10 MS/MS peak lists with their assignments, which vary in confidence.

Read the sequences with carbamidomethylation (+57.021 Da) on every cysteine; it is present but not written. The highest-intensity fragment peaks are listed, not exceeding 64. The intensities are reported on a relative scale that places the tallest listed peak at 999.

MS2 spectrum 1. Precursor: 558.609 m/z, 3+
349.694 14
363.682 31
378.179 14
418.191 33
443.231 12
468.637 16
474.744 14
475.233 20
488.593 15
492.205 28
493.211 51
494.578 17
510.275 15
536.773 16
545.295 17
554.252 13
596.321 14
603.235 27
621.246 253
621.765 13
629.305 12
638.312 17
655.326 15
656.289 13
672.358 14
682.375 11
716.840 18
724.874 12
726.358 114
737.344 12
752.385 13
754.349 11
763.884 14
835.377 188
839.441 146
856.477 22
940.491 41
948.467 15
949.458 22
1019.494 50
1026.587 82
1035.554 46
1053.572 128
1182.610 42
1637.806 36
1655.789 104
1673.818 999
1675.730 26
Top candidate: LEHQFALK[+86.0368]EDSDR, toss-up
Peak identities: prec 1673.818; y5 621.246; y6 835.377; b7 839.441; b8 1053.572; b6 726.358; y8 1019.494; b8-H2O 1035.554; b9 1182.610; y6^2 418.191; b6^2 363.682; y4 492.205; y5-H2O 603.235; b5 655.326; y7 948.467

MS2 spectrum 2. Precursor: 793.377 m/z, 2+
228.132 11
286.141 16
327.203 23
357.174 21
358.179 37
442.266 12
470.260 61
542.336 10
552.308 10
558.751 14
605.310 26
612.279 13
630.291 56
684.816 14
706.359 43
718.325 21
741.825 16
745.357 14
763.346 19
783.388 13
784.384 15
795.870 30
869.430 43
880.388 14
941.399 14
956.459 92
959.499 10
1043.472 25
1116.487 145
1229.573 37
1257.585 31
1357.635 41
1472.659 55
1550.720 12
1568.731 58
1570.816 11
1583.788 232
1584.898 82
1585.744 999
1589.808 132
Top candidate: LDGALCSYTEK[+86.0368]DK, very likely
Peak identities: prec 1585.744; y8 1116.487; y7 956.459; b5 470.260; b6 630.291; y12 1472.659; y5 706.359; y6 869.430; y11 1357.635; y9 1229.573; y4 605.310; b4 357.174; b3 286.141; b8 880.388; y8^2 558.751; b6-H2O 612.279; a5 442.266

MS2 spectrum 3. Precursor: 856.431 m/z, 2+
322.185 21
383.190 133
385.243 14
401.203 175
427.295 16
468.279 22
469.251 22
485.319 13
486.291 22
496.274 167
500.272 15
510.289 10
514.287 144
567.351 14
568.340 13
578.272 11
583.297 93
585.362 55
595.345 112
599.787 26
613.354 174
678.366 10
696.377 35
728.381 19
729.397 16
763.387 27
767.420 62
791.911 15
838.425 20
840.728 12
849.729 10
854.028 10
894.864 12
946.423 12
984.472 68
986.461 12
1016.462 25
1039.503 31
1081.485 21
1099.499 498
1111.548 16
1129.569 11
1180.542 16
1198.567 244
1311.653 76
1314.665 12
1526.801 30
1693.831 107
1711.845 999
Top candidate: EGK[+86.0368]LVN[+0.9840]GCALNFFR, very likely
Peak identities: prec 1711.845; y9 1099.499; y10 1198.567; b3 401.203; b5 613.354; b4-H2O 496.274; b4 514.287; b3-H2O 383.190; b5-H2O 595.345; y4 583.297; y11 1311.653; y8 984.472; y6 767.420; a5 585.362; y5 696.377; y12^2 763.387; y10^2 599.787; b9 1016.462; y3 469.251; a4 486.291; y2 322.185; b6 728.381; b10-H2O 1111.548; y13^2 791.911; GK[+86.0368]L internal 385.243

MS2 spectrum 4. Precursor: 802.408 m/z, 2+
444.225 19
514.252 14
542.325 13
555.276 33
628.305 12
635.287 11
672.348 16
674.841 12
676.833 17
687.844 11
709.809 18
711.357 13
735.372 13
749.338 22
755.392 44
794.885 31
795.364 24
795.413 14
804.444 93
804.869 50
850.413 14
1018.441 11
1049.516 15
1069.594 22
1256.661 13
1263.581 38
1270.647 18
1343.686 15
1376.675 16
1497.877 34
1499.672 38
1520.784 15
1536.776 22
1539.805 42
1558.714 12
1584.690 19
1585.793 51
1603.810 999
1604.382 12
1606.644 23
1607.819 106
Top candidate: M[+15.9949]LSGMVK[+86.0368]SITGSYK, long shot; or M[+15.9949]LSGMVKSITGSYK[+86.0368], long shot
Localization is not certain.
Peak identities for the first candidate: prec 1603.810; y7 755.392; y5 555.276; y12^2 672.348; y12 1343.686; y11 1256.661; b6 635.287

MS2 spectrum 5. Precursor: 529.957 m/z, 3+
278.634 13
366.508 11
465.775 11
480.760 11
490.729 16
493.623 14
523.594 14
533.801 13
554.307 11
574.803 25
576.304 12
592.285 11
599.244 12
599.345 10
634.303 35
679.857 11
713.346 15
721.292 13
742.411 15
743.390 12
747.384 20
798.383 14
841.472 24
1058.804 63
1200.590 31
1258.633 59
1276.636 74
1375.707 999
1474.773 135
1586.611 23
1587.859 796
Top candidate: LVVEWK[+86.0368]LEDDKK, toss-up
Peak identities: y10 1375.707; prec 1587.859; y11 1474.773; y9 1276.636; y9-H2O 1258.633; y5 634.303; b6 841.472; y6 747.384

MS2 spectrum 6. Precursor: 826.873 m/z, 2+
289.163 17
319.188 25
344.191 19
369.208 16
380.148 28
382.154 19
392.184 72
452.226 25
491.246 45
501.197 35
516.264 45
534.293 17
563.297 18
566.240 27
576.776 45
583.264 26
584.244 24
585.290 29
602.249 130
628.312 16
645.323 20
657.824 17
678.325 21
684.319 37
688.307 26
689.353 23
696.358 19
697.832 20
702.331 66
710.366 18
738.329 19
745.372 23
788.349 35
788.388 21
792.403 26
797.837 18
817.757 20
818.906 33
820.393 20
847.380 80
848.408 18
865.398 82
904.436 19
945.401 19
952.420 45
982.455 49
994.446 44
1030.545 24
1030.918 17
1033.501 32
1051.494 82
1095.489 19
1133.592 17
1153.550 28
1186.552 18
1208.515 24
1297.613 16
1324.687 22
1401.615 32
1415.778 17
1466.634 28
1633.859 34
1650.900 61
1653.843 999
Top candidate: TEK[+86.0368]AGEYSVTYDGF, very likely
Peak identities: y5 602.249; b7 865.398; b9 1051.494; b7-H2O 847.380; b6 702.331; b8 952.420; b10^2 576.776; b4 516.264; b6-H2O 684.319; y7 788.349; y4 501.197; b9-H2O 1033.501; EYS internal 380.148; y5-H2O 584.244; y11 1208.515; b11-H2O 1297.613

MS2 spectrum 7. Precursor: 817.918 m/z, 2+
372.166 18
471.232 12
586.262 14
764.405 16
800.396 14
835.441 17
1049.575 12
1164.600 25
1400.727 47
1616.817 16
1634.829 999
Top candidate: YAHVDK[+86.0368]ANFTVQR, toss-up
Peak identities: prec 1634.829; y11 1400.727; y9 1164.600; b3 372.166; y7 835.441; y6 764.405; b5 586.262; b6 800.396; y8 1049.575; b4 471.232

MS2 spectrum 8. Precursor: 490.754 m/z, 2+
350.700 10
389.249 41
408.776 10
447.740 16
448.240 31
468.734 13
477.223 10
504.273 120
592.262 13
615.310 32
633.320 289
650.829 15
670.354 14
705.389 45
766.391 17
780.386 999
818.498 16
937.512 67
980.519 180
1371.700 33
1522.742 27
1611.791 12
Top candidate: SLFEDK[+86.0368]R, very likely
Peak identities: y5 780.386; y4 633.320; y3 504.273; y2 389.249; y4-H2O 615.310; b5 592.262

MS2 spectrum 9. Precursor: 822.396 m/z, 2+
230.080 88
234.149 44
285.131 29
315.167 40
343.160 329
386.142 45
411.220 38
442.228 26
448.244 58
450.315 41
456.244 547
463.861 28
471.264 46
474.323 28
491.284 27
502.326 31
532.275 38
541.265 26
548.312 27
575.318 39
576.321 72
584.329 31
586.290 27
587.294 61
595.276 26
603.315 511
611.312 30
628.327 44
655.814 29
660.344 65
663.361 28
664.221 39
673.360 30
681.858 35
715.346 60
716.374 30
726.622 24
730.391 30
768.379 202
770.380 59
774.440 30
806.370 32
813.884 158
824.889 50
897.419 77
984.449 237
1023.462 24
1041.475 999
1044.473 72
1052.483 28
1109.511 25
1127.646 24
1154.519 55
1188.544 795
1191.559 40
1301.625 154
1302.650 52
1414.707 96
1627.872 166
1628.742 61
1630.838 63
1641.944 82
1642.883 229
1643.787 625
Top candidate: DNILFGSEYDEK[+86.0368]K, likely; or DNILFGSEYDEKK[+86.0368], long shot
Localization is not certain.
Peak identities for the first candidate: y8 1041.475; y9 1188.544; prec 1643.787; b4 456.244; b5 603.315; b3 343.160; y7 984.449; y5 768.379; prec-NH3^2 813.884; y10 1301.625; y11 1414.707; b2 230.080; y6 897.419; b6 660.344; y4-H2O 587.294; b10 1154.519; a3 315.167; a5 575.318; b5-NH3 586.290; y8-H2O 1023.462

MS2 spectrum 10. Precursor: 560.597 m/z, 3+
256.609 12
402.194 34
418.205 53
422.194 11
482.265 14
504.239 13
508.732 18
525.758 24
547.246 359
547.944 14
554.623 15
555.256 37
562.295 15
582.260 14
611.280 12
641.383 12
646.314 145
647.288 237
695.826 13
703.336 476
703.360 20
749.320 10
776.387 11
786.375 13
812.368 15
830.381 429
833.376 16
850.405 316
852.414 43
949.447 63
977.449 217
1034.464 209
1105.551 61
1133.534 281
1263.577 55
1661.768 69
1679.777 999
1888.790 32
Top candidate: ASHGYGGK[+72.0211]FGVEQDR, very likely
Peak identities: prec 1679.777; y6 703.336; b8 830.381; y4 547.246; y7 850.405; b11 1133.534; b9 977.449; b10 1034.464; y5 646.314; a9 949.447; y3 418.205; y8^2 525.758; b10-H2O^2 508.732; y7-NH3 833.376; b8-H2O 812.368; b13^2 695.826

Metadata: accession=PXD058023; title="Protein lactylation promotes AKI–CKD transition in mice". The sample analysed here came from Mus musculus. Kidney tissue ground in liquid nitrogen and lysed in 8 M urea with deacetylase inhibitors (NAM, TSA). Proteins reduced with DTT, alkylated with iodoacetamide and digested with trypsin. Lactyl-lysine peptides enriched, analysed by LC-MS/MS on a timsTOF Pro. The protease used was trypsin. The mass spectrometer used for acquisition was timsTOF Pro. Fragment peaks have been charge-reduced to 1+ wherever their charge could be determined.